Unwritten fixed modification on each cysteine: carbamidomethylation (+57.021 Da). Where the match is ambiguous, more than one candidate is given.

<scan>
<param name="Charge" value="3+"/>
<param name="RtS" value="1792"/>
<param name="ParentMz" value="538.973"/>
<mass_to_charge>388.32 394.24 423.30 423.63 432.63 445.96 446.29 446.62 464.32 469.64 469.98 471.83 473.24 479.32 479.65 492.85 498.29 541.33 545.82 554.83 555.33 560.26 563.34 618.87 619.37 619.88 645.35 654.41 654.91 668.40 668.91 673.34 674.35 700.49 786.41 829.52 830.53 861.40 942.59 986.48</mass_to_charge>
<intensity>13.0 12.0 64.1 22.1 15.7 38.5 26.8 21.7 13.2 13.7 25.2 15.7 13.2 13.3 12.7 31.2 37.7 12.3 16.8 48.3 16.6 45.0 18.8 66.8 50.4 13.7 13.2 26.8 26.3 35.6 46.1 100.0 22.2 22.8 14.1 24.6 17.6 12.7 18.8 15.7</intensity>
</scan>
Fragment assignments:
388.32: y3
700.49: y6
829.52: y7
942.59: y8
471.83: y8++
473.24: b4
560.26: b5
673.34: b6
786.41: b7
986.48: b9
498.29: y4-H2O
541.33: b10-H2O++
645.35: a6
674.35: b6 iso1
Interpretation: RNSDSILEAIQKKL (0.99)
Explained intensity: 34%
Bond coverage: 7 of 13
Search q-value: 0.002
Source protein: NADH dehydrogenase [ubiquinone] flavoprotein 2, mitochondrial (NDUFV2, P19404)
Location: 143-156
Protein's organism: Homo sapiens
Neutral mass: 1613.897 Da
Residues whose order the peaks leave open: R1-D4, I10-Q11, K12-L14

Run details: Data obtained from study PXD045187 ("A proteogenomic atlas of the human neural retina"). Biological source: Homo sapiens. The sample: material: neural retina; clinical group: healthy (no visual impairment). Proteins were subjected to digestion with chymotrypsin. Instrument for these spectra: timsTOF Pro 2. Expect fragment mass errors of up to 0.5 m/z.